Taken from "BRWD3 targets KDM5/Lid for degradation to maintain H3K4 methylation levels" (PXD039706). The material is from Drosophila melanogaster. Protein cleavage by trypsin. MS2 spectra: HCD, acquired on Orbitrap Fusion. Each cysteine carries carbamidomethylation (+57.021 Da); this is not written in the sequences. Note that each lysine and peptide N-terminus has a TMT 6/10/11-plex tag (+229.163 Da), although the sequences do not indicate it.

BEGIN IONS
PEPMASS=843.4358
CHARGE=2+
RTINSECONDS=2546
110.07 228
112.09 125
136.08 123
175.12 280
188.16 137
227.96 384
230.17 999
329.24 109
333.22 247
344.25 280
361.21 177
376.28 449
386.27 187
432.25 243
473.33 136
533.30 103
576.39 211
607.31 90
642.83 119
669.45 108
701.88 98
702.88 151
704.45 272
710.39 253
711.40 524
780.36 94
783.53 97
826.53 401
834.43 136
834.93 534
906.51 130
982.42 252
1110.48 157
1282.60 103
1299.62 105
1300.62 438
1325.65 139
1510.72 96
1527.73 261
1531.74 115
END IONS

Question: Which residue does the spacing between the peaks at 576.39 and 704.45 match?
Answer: They sit 128.06 apart, and that matches glutamine (Q) (residue mass 128.06).

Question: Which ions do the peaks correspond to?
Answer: 376.28 y_1 | 576.39 y_3 | 704.45 y_4 | 906.51 y_6 | 1325.65 y_10 | 361.21 b_1 | 432.25 b_2 | 533.30 b_3 | 780.36 b_5 | 982.42 b_7 | 1110.48 b_8 | 333.22 a_1 | 834.43 prec-H2O++ | 230.17 cleaved tag

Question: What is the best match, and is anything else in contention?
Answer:
  MATCSSDQTVK | 99%

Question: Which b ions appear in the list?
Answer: b1, b2, b3, b5, b7 and b8.